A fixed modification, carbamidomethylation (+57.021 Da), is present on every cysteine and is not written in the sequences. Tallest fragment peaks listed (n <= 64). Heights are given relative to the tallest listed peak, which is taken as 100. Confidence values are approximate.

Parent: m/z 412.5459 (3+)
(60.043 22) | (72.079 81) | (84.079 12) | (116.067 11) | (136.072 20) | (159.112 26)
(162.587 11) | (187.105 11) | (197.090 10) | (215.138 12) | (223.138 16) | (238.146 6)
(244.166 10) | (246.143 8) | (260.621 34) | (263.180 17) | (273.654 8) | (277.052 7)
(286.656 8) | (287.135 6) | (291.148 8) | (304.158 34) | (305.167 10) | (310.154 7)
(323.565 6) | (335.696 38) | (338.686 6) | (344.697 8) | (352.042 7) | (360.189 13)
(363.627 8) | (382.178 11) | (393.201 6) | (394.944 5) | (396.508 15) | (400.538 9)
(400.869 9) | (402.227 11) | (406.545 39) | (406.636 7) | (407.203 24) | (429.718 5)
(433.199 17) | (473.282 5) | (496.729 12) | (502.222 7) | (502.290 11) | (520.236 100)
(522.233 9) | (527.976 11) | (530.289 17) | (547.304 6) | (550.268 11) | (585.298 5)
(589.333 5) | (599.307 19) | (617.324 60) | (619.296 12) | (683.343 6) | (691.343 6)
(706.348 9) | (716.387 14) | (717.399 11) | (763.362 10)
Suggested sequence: KGSSLGSVSEER
Match confidence: 99%
Error: +0.4 ppm
Intensity explained: 55%
Backbone bonds with an ion: 7 of 11
Stretches of unproven order: K1-S4, E11-R12
Marked peaks:
(60.043 22) "none" | (72.079 81) "imm(V)" | (84.079 12) "imm(K-NH3)" | (116.067 11) "none" | (136.072 20) "none" | (159.112 26) "internal SV-CO"
(162.587 11) "none" | (187.105 11) "internal SV" | (197.090 10) "none" | (215.138 12) "none" | (223.138 16) "none" | (238.146 6) "none"
(244.166 10) "none" | (246.143 8) "none" | (260.621 34) "y4²⁺" | (263.180 17) "none" | (273.654 8) "none" | (277.052 7) "none"
(286.656 8) "none" | (287.135 6) "y2-NH3" | (291.148 8) "none" | (304.158 34) "y2" | (305.167 10) "none" | (310.154 7) "y5²⁺"
(323.565 6) "none" | (335.696 38) "none" | (338.686 6) "none" | (344.697 8) "none" | (352.042 7) "none" | (360.189 13) "b4"
(363.627 8) "none" | (382.178 11) "y7²⁺" | (393.201 6) "none" | (394.944 5) "none" | (396.508 15) "none" | (400.538 9) "none"
(400.869 9) "none" | (402.227 11) "none" | (406.545 39) "precursor-H2O³⁺" | (406.636 7) "none" | (407.203 24) "none" | (429.718 5) "y8-H2O²⁺"
(433.199 17) "y3" | (473.282 5) "none" | (496.729 12) "none" | (502.222 7) "y4-H2O" | (502.290 11) "none" | (520.236 100) "y4"
(522.233 9) "none" | (527.976 11) "none" | (530.289 17) "b6" | (547.304 6) "none" | (550.268 11) "none" | (585.298 5) "none"
(589.333 5) "none" | (599.307 19) "b7-H2O" | (617.324 60) "b7" | (619.296 12) "y5" | (683.343 6) "none" | (691.343 6) "none"
(706.348 9) "y6" | (716.387 14) "b8" | (717.399 11) "none" | (763.362 10) "y7"

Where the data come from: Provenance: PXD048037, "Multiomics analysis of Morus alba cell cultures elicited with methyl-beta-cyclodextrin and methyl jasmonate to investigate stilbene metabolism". Sample species: Morus alba. Experimental condition: material: suspension culture cells; extract: total protein, phenol extraction, tryptic digest. Protease used: trypsin. Instrument = 6550 iFunnel Q-TOF LC/MS; fragmentation = CID.